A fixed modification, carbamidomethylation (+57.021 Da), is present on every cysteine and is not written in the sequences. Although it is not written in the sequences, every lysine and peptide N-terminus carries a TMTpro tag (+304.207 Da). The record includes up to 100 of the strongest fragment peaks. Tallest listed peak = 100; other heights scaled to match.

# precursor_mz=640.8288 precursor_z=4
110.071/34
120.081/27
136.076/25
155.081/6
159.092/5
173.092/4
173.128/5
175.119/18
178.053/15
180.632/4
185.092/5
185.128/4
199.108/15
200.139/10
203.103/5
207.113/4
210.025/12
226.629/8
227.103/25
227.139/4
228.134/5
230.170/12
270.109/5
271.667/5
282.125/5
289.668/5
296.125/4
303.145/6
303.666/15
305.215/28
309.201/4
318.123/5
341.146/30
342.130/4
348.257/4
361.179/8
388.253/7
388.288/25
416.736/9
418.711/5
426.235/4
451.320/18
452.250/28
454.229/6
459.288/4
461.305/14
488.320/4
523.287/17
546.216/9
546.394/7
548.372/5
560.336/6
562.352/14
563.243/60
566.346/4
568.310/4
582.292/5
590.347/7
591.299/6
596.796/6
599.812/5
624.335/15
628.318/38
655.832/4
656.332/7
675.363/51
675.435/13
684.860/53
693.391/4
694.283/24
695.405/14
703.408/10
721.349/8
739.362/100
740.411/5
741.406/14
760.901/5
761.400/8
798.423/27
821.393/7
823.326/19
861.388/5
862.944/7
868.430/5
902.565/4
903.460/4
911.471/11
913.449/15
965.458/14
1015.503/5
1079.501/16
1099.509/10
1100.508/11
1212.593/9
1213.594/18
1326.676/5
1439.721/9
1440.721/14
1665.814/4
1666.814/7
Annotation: 175.119 -> y1 +R; 563.243 -> y4 +PMC; 282.125 -> y4++; 694.283 -> y5 +M; 823.326 -> y6 +E; 628.318 -> y7++ +K; 684.860 -> y8++ +I; 741.406 -> y9++ +I; 798.423 -> y10++ +N; 862.944 -> y11++ +E; 911.471 -> y12++ +P; 452.250 -> b1 +M[Oxidation]; 523.287 -> b2 +A; 624.335 -> b3 +T; 739.362 -> b4 +D; 965.458 -> b6 +PE; 1079.501 -> b7 +N; 318.123 -> y2-NH3; 546.216 -> y4-NH3; 459.288 -> b2-CH4SO; 560.336 -> b3-CH4SO; 675.363 -> b4-CH4SO; 721.349 -> b4-H2O; 1015.503 -> b7-CH4SO; 341.146 -> internal PEN; 342.130 -> internal DPE; 454.229 -> internal PENI; 675.435 -> internal IKE; 693.391 -> internal KEM; 305.215 -> tag ion
Likeliest peptide: M[Oxidation]ATDPENIIKEMPMCR [99%]
Modified residues: oxidation on M1 | Theoretical neutral mass: 2559.2815 Da | Error: +1.8 ppm | Matched intensity: 51% | Taxon: Mus musculus | Precursor neutral mass: 2559.286 Da | Residues whose order the peaks leave open: P13-C15

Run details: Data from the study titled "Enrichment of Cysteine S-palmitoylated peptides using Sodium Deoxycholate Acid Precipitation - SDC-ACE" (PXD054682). Species in the dataset: Acyrthosiphon pisum and Mus musculus. Recorded for this sample: material: tissue membrane protein fraction (pooled TMT mix of six tissues); tmt channels: kidney, heart, brain, liver, brown adipose tissue, white adipose tissue (2 replicates each), tissue mixture; extract: SDC-ACE enriched de-palmitoylated peptides; method: TMTpro labelling, high pH RP fractionation, Orbitrap Exploris 480, HCD; fraction: high pH fraction 04. The digest was prepared with trypsin. For these spectra the fragmentation method was HCD.